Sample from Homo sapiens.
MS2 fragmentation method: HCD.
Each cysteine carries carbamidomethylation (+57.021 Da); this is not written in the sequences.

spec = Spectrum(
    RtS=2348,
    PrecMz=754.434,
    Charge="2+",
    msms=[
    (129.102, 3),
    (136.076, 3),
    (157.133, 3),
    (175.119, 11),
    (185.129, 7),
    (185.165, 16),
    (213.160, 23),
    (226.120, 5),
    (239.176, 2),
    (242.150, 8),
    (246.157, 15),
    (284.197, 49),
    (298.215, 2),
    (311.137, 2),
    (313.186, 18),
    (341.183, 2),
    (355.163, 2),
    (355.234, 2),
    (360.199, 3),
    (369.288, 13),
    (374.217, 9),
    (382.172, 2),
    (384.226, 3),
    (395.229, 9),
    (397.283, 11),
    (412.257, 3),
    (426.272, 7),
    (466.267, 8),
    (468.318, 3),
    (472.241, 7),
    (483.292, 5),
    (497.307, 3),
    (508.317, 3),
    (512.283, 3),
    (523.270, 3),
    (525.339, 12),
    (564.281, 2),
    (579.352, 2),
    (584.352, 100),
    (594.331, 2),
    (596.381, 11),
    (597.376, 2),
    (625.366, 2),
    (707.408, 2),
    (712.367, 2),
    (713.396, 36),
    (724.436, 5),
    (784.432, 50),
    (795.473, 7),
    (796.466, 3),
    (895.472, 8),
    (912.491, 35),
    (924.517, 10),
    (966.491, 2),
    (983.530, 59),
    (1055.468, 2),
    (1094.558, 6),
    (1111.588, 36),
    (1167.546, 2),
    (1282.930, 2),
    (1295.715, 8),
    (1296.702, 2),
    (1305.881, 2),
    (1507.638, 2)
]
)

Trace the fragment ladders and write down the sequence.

For precursor m/z 754.434 and charge 2+: neutral mass 1506.853 Da.

Reading the y ions from the C-terminus, with water plus a proton (19.018) as the start:
y1 175.119: +156.101 = R
y2 246.157: +71.038 = A
y3 374.217: +128.060 = Q
y5 584.352: +210.135 = perhaps L/I + P (order unknown)
y6 713.396: +129.044 = E
y7 784.432: +71.036 = A
y8 912.491: +128.059 = Q
y9 983.530: +71.039 = A
y10 1111.588: +128.058 = Q
y12 1295.715: +184.127 = perhaps A + L/I (order unknown)
MH+ minus the last y ion: 212.15 = perhaps L/I + V (order unknown)

b ladder (N-terminus first), start = proton (1.007):
b2 213.160: +212.153 = perhaps L/I + V (order unknown)
b3 284.197: +71.037 = A
b4 397.283: +113.086 = L/I
b5 525.339: +128.056 = Q
b6 596.381: +71.042 = A
b7 724.436: +128.055 = Q
b8 795.473: +71.037 = A
b9 924.517: +129.044 = E

From these steps alone: [212.153 Da]ALQAQAE[210.135 Da]QAR. I and L are not distinguished.

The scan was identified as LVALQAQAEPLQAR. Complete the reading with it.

212.153 Da is LV, whose residues add up to 212.152.
210.135 Da is PL, whose residues add up to 210.137.
Whole peptide: calculated 1506.852 Da, measured 1506.853.

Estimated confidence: almost certain, 99%
Peak annotations:
ion	m/z
int AL-CO	157.133
y1	175.119
int AL	185.129
a2	185.165
b2	213.160
int LQ	242.150
y2	246.157
b3	284.197
int ALQ	313.186
a4	369.288
y3	374.217
int ALQA	384.226
b4	397.283
int VALQ	412.257
b5-NH3	508.317
b5	525.339
b6-NH3	579.352
y5	584.352
b6	596.381
b7-NH3	707.408
y6	713.396
b7	724.436
y7	784.432
b8	795.473
y8-NH3	895.472
y8	912.491
b9	924.517
y9	983.530
y10-NH3	1094.558
y10	1111.588
y12	1295.715